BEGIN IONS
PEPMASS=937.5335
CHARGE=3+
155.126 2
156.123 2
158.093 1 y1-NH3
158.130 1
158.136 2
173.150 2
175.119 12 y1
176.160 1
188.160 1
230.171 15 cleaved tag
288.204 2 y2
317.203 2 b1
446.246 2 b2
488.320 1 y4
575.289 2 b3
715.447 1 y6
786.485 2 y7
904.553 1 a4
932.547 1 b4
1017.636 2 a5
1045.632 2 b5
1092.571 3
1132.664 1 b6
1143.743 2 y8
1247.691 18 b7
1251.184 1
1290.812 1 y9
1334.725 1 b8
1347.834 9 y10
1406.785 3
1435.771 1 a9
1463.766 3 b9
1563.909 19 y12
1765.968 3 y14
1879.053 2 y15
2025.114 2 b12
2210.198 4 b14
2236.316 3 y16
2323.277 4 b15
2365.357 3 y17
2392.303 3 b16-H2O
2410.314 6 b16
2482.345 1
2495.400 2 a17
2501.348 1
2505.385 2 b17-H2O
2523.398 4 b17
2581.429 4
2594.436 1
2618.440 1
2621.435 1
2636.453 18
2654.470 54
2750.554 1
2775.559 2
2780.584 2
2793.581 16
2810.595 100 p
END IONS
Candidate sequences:
- (tmt)-SEEK(tmt)ISDSEGFK(tmt)ANLSLLR | very high
Elemental formula: C115[13C]12H211N28[15N]3O39 | Theoretical neutral mass: 2809.5794 Da | Mass error: -0.3 ppm | Matched intensity: 66% | Cleavages seen: 18 of 18 | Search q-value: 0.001 | Source protein: Splicing factor, proline- and glutamine-rich (SFPQ, P23246) | Species: Homo sapiens | Observed mass: 2809.579 Da | Residues whose order the peaks leave open: none

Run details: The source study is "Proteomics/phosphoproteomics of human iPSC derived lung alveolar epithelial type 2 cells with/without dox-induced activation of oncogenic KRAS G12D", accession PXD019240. Organism of origin: Homo sapiens. Sample conditions: strain: iPSC line with NKX2-1 GFP and SFTPC tdTomato reporters; material: iPSC-derived alveolar epithelial type 2 cells; genotype: doxycycline-inducible KRAS G12D in AAVS1; extract: whole proteome; tmt mix: doxycycline vs vehicle. Digestion: trypsin. Measurements were performed with Q Exactive HF-X as the instrument. Charge deconvolution was applied to those fragments whose charge was readable.